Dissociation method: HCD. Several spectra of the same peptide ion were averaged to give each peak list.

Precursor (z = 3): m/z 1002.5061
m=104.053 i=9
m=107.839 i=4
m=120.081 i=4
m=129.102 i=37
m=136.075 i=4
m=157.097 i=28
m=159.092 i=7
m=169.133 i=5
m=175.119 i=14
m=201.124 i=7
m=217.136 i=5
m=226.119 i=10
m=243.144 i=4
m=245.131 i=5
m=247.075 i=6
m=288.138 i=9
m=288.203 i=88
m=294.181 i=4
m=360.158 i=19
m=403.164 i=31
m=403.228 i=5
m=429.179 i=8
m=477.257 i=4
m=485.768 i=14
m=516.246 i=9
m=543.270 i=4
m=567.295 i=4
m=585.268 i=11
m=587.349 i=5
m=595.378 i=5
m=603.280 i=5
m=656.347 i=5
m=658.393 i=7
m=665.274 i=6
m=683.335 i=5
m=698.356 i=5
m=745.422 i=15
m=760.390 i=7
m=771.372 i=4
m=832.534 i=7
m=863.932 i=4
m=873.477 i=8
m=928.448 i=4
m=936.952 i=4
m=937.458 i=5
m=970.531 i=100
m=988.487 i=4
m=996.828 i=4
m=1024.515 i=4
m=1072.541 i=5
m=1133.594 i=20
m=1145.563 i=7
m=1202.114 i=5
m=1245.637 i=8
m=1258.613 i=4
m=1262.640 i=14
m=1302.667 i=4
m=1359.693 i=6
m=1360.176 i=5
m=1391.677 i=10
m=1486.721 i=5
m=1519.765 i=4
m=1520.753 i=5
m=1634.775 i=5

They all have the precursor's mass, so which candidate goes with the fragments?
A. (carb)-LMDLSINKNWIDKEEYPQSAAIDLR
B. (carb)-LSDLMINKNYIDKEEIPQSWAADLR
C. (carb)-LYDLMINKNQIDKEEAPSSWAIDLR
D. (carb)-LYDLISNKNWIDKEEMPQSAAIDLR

A, sequence (carb)-LMDLSINKNWIDKEEYPQSAAIDLR.

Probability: 99%
Peak labels: 104.053 is immonium M | 129.102 is a1 | 136.075 is immonium Y | 157.097 is b1 | 159.092 is immonium W | 175.119 is y1 | 201.124 is internal LS | 226.119 is internal PQ | 243.144 is internal NK | 247.075 is internal MD | 288.138 is b2 | 288.203 is y2 | 294.181 is y5²⁺ | 360.158 is internal MDL | 403.164 is b3 | 403.228 is y3 | 477.257 is y9-NH3²⁺ | 485.768 is y9²⁺ | 516.246 is b4 | 543.270 is internal NKNW | 567.295 is y10²⁺ | 585.268 is b5-H2O | 587.349 is y5 | 603.280 is b5 | 658.393 is y6 | 698.356 is b6-H2O | 745.422 is y7 | 760.390 is y13²⁺ | 863.932 is b14-NH3²⁺ | 873.477 is y8 | 928.448 is b15-NH3²⁺ | 936.952 is b15²⁺ | 937.458 is b15²⁺ M+1 | 970.531 is y9 | 996.828 is p-NH3³⁺ | 1024.515 is y17²⁺ | 1072.541 is b9 | 1133.594 is y10 | 1145.563 is y19²⁺ | 1202.114 is y20²⁺ | 1258.613 is b10 | 1262.640 is y11 | 1391.677 is y12 | 1486.721 is b12 | 1519.765 is y13 | 1520.753 is y13 M+1 | 1634.775 is y14